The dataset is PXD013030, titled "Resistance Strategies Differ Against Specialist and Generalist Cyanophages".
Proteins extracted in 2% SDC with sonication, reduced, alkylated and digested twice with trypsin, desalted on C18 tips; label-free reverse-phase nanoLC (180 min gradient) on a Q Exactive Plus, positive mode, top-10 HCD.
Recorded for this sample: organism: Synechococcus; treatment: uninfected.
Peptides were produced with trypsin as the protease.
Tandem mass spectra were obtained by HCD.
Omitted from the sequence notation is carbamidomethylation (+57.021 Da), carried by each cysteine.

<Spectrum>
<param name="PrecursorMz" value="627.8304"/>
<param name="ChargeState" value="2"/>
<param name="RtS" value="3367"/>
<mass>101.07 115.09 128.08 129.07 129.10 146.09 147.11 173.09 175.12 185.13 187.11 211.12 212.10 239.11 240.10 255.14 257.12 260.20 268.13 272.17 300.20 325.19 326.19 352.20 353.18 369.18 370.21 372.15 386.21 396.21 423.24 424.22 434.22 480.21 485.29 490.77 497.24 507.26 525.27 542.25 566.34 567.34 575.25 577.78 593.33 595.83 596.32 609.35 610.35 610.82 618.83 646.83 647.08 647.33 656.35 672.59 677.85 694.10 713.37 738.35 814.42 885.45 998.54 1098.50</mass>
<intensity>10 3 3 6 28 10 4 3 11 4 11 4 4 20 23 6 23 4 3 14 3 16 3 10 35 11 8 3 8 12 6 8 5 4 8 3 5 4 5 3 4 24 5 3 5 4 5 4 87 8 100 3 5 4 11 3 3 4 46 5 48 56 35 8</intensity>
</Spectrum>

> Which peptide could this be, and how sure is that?
QQIATGGNVNPR
ID confidence: firm, 99%
Alternatives: none in contention

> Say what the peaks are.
{"101.07": "a(1)", "173.09": "internal AT", "175.12": "y(1)", "185.13": "internal IA", "212.10": "internal NP", "239.11": "b(2)-H2O", "240.10": "b(2)-NH3", "255.14": "y(2)-NH3", "257.12": "b(2)", "272.17": "y(2)", "352.20": "b(3)-H2O", "353.18": "b(3)-NH3", "370.21": "b(3)", "386.21": "y(3)", "423.24": "b(4)-H2O", "424.22": "b(4)-NH3", "434.22": "y(9)-H2O(2+)", "485.29": "y(4)", "490.77": "y(10)-H2O(2+)", "525.27": "b(5)-NH3", "618.83": "prec-H2O(2+)", "713.37": "y(7)", "814.42": "y(8)", "885.45": "y(9)", "998.54": "y(10)"}

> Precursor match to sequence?
m/z (calc) = 627.8311; error = -1.1 ppm.

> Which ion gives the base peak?
m/z: 618.83 | Ion: prec-H2O(2+) | Description: the whole peptide after loss of water

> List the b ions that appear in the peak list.
b2 and b3.